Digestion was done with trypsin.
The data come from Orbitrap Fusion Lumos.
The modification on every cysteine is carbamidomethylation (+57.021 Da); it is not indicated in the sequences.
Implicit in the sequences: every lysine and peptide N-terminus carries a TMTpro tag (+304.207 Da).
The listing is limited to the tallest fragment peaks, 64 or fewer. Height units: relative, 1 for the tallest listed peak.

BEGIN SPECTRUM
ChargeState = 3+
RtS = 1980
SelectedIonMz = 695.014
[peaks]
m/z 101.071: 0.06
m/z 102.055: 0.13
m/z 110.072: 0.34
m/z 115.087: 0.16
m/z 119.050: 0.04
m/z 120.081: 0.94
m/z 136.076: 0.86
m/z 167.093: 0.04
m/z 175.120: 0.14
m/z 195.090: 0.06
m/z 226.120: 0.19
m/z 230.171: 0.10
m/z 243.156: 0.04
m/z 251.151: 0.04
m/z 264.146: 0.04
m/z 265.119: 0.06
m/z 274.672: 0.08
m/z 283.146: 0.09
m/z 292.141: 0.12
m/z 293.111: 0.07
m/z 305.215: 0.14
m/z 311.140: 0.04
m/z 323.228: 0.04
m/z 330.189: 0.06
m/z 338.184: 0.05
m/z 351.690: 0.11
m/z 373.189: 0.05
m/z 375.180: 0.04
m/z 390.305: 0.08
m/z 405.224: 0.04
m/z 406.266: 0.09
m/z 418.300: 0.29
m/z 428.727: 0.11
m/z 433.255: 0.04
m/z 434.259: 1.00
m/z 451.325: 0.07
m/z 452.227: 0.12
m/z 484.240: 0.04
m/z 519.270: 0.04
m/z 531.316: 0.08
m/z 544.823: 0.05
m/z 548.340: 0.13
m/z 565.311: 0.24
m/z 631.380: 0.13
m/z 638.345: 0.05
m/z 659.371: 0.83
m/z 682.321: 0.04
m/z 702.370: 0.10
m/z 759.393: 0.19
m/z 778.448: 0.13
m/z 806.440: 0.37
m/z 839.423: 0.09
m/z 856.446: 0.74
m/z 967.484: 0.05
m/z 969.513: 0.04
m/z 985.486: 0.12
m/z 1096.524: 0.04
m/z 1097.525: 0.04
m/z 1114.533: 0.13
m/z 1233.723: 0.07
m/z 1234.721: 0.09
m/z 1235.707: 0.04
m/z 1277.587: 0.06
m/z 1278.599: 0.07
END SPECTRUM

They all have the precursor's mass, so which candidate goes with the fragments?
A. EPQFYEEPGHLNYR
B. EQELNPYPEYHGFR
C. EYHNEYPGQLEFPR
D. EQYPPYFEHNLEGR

Answer: A
b and y ions that find a matching peak: 17 for A, 2 for B, 2 for C and 2 for D.

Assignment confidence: 99%
Labelled peaks: 101.071 = imm. Q, 102.055 = imm. E, 110.072 = imm. H, 120.081 = imm. F, 136.076 = imm. Y, 167.093 = internal-GH-CO, 175.120 = y1, 195.090 = internal-GH, 226.120 = internal-PQ, 251.151 = internal-HL, 283.146 = internal-FY-CO, 292.141 = internal-PGH, 305.215 = cleaved tag, 311.140 = internal-FY, 338.184 = y2, 351.690 = y5++, 373.189 = internal-PQF, 405.224 = internal-PGHL, 406.266 = a1, 428.727 = y7++, 434.259 = b1, 452.227 = y3, 484.240 = y8-H2O++, 519.270 = internal-PGHLN, 531.316 = b2, 565.311 = y4, 631.380 = a3, 659.371 = b3, 702.370 = y5, 759.393 = y6, 778.448 = a4, 806.440 = b4, 839.423 = y7-NH3, 856.446 = y7, 967.484 = y8-H2O, 969.513 = b5, 985.486 = y8, 1096.524 = y9-H2O, 1097.525 = y9-H2O 13C, 1114.533 = y9, 1277.587 = y10, 1278.599 = y10 13C